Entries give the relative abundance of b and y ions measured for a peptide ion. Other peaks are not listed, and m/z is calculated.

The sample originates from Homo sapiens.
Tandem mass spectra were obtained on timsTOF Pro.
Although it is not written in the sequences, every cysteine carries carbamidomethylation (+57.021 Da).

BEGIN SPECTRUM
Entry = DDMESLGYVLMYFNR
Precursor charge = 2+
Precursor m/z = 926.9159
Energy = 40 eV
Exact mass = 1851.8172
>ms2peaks
(599.29 : 100) (y4+)
(730.33 : 65) (y5+)
(578.18 : 59) (b5+)
(436.23 : 53) (y3+)
(1275.66 : 52) (y10+)
(491.14 : 50) (b4+)
(843.42 : 49) (y6+)
(1123.50 : 46) (b10+)
(1254.54 : 44) (b11+)
(289.16 : 43) (y2+)
(691.26 : 37) (b6+)
(1105.55 : 37) (y8+)
(942.49 : 36) (y7+)
(1491.73 : 35) (y12+)
(911.35 : 32) (b8+)
(1362.69 : 29) (y11+)
(1162.57 : 8) (y9+)
(748.28 : 6) (b7+)
END SPECTRUM

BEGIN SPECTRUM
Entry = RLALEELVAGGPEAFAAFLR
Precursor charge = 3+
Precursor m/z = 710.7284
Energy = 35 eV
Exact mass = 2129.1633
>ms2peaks
(506.31 : 100) (y4+)
(724.41 : 94) (y6+)
(498.30 : 79) (b9++)
(462.78 : 77) (b8++)
(1021.55 : 77) (y9+)
(924.55 : 72) (b8+)
(413.25 : 63) (b7++)
(511.28 : 60) (y9++)
(583.36 : 60) (b5+)
(995.59 : 56) (b9+)
(712.40 : 56) (b6+)
(577.35 : 53) (y5+)
(924.49 : 53) (y8+)
(668.37 : 51) (b13++)
(526.81 : 44) (b10++)
(825.48 : 42) (b7+)
(1078.57 : 37) (y10+)
(1052.61 : 31) (b10+)
(1109.63 : 31) (b11+)
(341.23 : 28) (b3+)
(1135.59 : 26) (y11+)
(795.45 : 24) (y7+)
END SPECTRUM

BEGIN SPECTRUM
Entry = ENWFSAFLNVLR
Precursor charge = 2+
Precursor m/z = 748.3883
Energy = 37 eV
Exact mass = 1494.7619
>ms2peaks
(919.54 : 100) (y8+)
(614.40 : 98) (y5+)
(430.17 : 92) (b3+)
(244.09 : 74) (b2+)
(1066.60 : 73) (y9+)
(832.50 : 49) (y7+)
(761.47 : 47) (y6+)
(501.31 : 46) (y4+)
END SPECTRUM

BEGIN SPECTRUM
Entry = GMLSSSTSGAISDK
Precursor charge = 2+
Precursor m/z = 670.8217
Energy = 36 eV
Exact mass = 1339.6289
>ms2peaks
(952.46 : 100) (y10+)
(389.19 : 62) (b4+)
(677.35 : 60) (y7+)
(462.26 : 58) (y4+)
(533.29 : 50) (y5+)
(778.39 : 50) (y8+)
(302.15 : 48) (b3+)
(1039.49 : 47) (y11+)
(865.43 : 31) (y9+)
(1152.57 : 27) (y12+)
(590.31 : 17) (y6+)
(349.17 : 7) (y3+)
END SPECTRUM

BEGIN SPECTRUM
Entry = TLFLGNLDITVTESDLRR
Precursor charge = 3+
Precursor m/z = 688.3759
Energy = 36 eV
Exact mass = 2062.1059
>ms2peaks
(924.99 : 100) (y16++)
(595.33 : 64) (y10++)
(362.21 : 61) (b3+)
(1304.68 : 51) (y11+)
(851.46 : 43) (y15++)
(876.45 : 34) (y7+)
(794.92 : 31) (y14++)
(652.84 : 15) (y11++)
END SPECTRUM

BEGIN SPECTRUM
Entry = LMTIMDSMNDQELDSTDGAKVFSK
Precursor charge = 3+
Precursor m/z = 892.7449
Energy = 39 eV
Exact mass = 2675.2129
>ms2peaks
(590.30 : 100) (b5+)
(608.38 : 80) (y5+)
(792.36 : 74) (b7+)
(705.33 : 58) (b6+)
(1216.55 : 55) (y22++)
(1109.49 : 52) (y20++)
(520.27 : 9) (y10++)
END SPECTRUM

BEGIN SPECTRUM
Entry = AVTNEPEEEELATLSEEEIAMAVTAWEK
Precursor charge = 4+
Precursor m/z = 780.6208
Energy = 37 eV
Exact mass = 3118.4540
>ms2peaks
(733.39 : 100) (y6+)
(804.43 : 85) (y7+)
(999.43 : 72) (b9+)
(634.32 : 65) (y5+)
(468.24 : 59) (y8++)
(462.23 : 56) (y3+)
(533.27 : 56) (y4+)
(1006.50 : 54) (y9+)
(515.25 : 49) (b5+)
(1312.59 : 40) (b12+)
(935.47 : 33) (y8+)
(1128.47 : 7) (b10+)
END SPECTRUM

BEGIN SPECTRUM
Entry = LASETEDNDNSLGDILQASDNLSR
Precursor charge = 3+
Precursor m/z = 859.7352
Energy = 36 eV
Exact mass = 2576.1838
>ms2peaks
(502.26 : 100) (y9++)
(375.24 : 71) (y3+)
(860.36 : 66) (b8+)
(1038.48 : 58) (y19++)
(489.28 : 49) (y4+)
(691.34 : 47) (y6+)
(890.43 : 47) (y8+)
(445.72 : 45) (y8++)
(744.89 : 38) (y14++)
(631.29 : 32) (b6+)
(1089.43 : 31) (b10+)
(1003.52 : 30) (y9+)
(1461.60 : 29) (b14+)
(604.30 : 28) (y5+)
(1231.63 : 19) (y11+)
(762.37 : 19) (y7+)
(1288.65 : 11) (y12+)
(1289.55 : 4) (b12+)
END SPECTRUM

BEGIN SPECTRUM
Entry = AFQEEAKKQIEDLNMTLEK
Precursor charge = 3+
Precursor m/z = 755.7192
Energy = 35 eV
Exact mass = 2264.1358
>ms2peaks
(830.95 : 100) (y14++)
(651.84 : 83) (b11++)
(490.29 : 75) (y4+)
(1024.02 : 71) (y17++)
(888.44 : 68) (b15++)
(587.32 : 67) (b10++)
(709.35 : 63) (b12++)
(735.37 : 62) (y6+)
(959.99 : 57) (y16++)
(895.47 : 55) (y15++)
(347.17 : 53) (b3+)
(621.33 : 53) (y5+)
(995.50 : 52) (b17++)
(1092.52 : 31) (y9+)
(963.48 : 30) (y8+)
(1333.67 : 16) (y11+)
END SPECTRUM

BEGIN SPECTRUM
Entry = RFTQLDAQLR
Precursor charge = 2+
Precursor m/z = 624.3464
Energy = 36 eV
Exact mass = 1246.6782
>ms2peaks
(487.30 : 100) (y4+)
(646.37 : 95) (b5+)
(761.39 : 81) (b6+)
(602.33 : 69) (y5+)
(533.28 : 61) (b4+)
(715.41 : 52) (y6+)
(944.52 : 47) (y8+)
(960.49 : 41) (b8+)
(1073.57 : 36) (b9+)
(832.43 : 29) (b7+)
END SPECTRUM

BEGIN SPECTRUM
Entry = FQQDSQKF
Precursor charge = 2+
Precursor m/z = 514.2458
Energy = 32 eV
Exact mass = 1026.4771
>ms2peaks
(404.19 : 100) (b3+)
(752.36 : 96) (y6+)
(276.13 : 92) (b2+)
(294.18 : 63) (y2+)
(509.27 : 48) (y4+)
(880.42 : 38) (y7+)
END SPECTRUM

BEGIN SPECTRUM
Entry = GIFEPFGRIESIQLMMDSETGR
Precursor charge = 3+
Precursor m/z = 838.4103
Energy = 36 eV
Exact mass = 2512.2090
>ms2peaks
(447.22 : 100) (b4+)
(398.17 : 97) (y7++)
(664.29 : 77) (y6+)
(584.26 : 69) (y10++)
(925.47 : 69) (b16++)
(795.33 : 64) (y7+)
(617.32 : 61) (b11++)
(737.89 : 60) (b13++)
(1017.55 : 60) (b9+)
(926.37 : 59) (y8+)
(1039.45 : 57) (y9+)
(684.32 : 55) (y12++)
(549.26 : 50) (y5+)
(640.80 : 50) (y11++)
(318.18 : 42) (b3+)
(794.43 : 42) (b14++)
(333.19 : 42) (y3+)
(859.95 : 41) (b15++)
(1026.50 : 41) (b18++)
(1367.63 : 40) (y12+)
(573.80 : 40) (b10++)
(1034.00 : 40) (y18++)
(1091.02 : 40) (b19++)
(1172.06 : 37) (y20++)
(462.23 : 37) (y4+)
(1167.51 : 36) (y10+)
(463.69 : 28) (y8++)
(904.47 : 27) (b8+)
(544.28 : 26) (b5+)
(1098.52 : 23) (y19++)
(1233.63 : 21) (b11+)
(1146.59 : 20) (b10+)
(1280.60 : 16) (y11+)
(1346.71 : 14) (b12+)
END SPECTRUM

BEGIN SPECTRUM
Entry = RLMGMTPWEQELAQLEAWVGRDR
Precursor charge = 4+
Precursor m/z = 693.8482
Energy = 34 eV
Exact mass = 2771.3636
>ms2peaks
(835.93 : 100) (y14++)
(551.29 : 86) (y9++)
(1042.02 : 76) (y17++)
(690.34 : 73) (b6+)
(589.29 : 63) (b5+)
(394.20 : 57) (b7++)
(602.34 : 55) (y5+)
(771.90 : 53) (y13++)
(859.45 : 53) (y7+)
(900.46 : 51) (y15++)
(707.38 : 50) (y12++)
(650.84 : 49) (y11++)
(973.47 : 47) (b8+)
(993.50 : 46) (y16++)
(615.32 : 43) (y10++)
(458.25 : 33) (b4+)
(892.94 : 28) (b15++)
(430.23 : 20) (y7++)
(1102.52 : 5) (b9+)
END SPECTRUM

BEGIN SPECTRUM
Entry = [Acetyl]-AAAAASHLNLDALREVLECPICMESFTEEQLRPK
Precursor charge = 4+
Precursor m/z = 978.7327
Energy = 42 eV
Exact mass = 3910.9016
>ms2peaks
(256.13 : 100) (b3+)
(1148.57 : 90) (b12+)
(327.17 : 63) (b4+)
(682.35 : 46) (y11++)
(1363.69 : 39) (y11+)
(849.42 : 34) (b9+)
(1326.13 : 34) (y21++)
END SPECTRUM